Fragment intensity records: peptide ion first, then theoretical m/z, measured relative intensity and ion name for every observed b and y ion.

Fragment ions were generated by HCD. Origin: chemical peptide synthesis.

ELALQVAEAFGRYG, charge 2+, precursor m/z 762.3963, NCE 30
BEGIN PEAKS
239.103/3 (y2)
243.134/28 (b2)
314.171/49 (b3)
395.204/3 (y3)
427.255/11 (b4)
452.225/21 (y4)
555.314/9 (b5)
599.294/22 (y5)
654.382/8 (b6)
670.331/35 (y6)
725.419/2 (b7)
799.373/33 (y7)
870.410/100 (y8)
969.479/68 (y9)
1097.537/54 (y10)
1210.621/22 (y11)
1281.659/16 (y12)
1285.690/3 (b12)
END PEAKS

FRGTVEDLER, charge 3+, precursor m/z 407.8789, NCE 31
BEGIN PEAKS
175.119/48 (y1)
209.126/7 (y3++)
231.627/2 (b4++)
304.162/53 (y2)
361.198/4 (b3)
417.246/70 (y3)
462.246/76 (b4)
532.273/100 (y4)
561.314/59 (b5)
661.315/49 (y5)
690.357/11 (b6)
805.384/15 (b7)
END PEAKS

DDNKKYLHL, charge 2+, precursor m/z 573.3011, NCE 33
BEGIN PEAKS
132.102/5 (y1)
231.061/16 (b2)
269.161/76 (y2)
345.104/6 (b3)
382.245/11 (y3)
401.253/6 (y6++)
458.274/45 (y7++)
473.199/3 (b4)
507.754/100 (b8++)
515.788/25 (y8++)
545.308/17 (y4)
601.294/5 (b5)
673.403/26 (y5)
764.357/7 (b6)
801.498/7 (y6)
877.441/9 (b7)
915.541/2 (y7)
1014.500/1 (b8)
END PEAKS

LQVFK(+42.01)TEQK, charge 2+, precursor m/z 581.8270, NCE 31
BEGIN PEAKS
147.113/4 (y1)
242.150/73 (b2)
275.171/8 (y2)
341.218/13 (b3)
404.214/4 (y3)
411.721/6 (y6++)
461.256/1 (y7++)
505.262/21 (y4)
675.367/22 (y5)
822.436/58 (y6)
921.504/100 (y7)
1049.563/4 (y8)
END PEAKS

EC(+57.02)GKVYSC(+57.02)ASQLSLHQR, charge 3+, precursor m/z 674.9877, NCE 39
BEGIN PEAKS
175.119/42 (y1)
220.622/12 (y3++)
277.164/5 (y4++)
290.081/10 (b2)
303.178/31 (y2)
320.680/8 (y5++)
347.102/4 (b3)
440.236/44 (y3)
475.197/4 (b4)
553.320/27 (y4)
574.265/10 (b5)
600.301/4 (y10++)
640.353/100 (y5)
643.817/3 (y11++)
737.329/4 (b6)
753.437/59 (y6)
824.361/5 (b7)
881.495/24 (y7)
968.527/35 (y8)
1039.564/15 (y9)
1055.428/3 (b9)
1199.595/5 (y10)
1286.627/10 (y11)
1449.690/4 (y12)
END PEAKS

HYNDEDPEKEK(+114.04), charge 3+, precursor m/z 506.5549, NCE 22
BEGIN PEAKS
261.156/4 (y1)
301.130/4 (b2)
330.125/12 (b5++)
372.698/100 (y5++)
387.638/12 (b6++)
390.198/2 (y2)
415.172/2 (b3)
430.211/15 (y6++)
436.164/1 (b7++)
494.733/1 (y7++)
518.293/6 (y3)
530.199/17 (b4)
609.268/1 (y9++)
629.255/6 (b10++)
647.336/7 (y4)
659.242/26 (b5)
690.799/1 (y10++)
744.389/42 (y5)
774.269/68 (b6)
859.416/7 (y6)
1000.364/2 (b8)
END PEAKS

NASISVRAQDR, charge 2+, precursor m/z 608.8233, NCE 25
BEGIN PEAKS
175.119/100 (y1)
186.087/17 (b2)
273.119/8 (b3)
290.146/3 (y2)
372.709/2 (y6++)
386.203/3 (b4)
416.225/3 (y7++)
472.767/2 (y8++)
473.235/3 (b5)
489.242/10 (y4)
516.283/10 (y9++)
551.802/7 (y10++)
728.405/7 (b7)
799.442/2 (b8)
927.501/10 (b9)
1042.528/80 (b10)
END PEAKS

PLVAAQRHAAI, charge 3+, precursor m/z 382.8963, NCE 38
BEGIN PEAKS
132.102/46 (y1)
203.139/20 (y2)
211.144/100 (b2)
310.213/23 (b3)
368.727/17 (b7++)
381.250/10 (b4)
383.720/3 (y7++)
411.235/12 (y4)
419.238/7 (y8++)
437.256/13 (b8++)
452.287/2 (b5)
468.772/2 (y9++)
508.293/2 (b10++)
567.336/10 (y5)
695.395/14 (y6)
736.446/17 (b7)
766.432/33 (y7)
837.469/69 (y8)
873.505/2 (b8)
936.537/8 (y9)
END PEAKS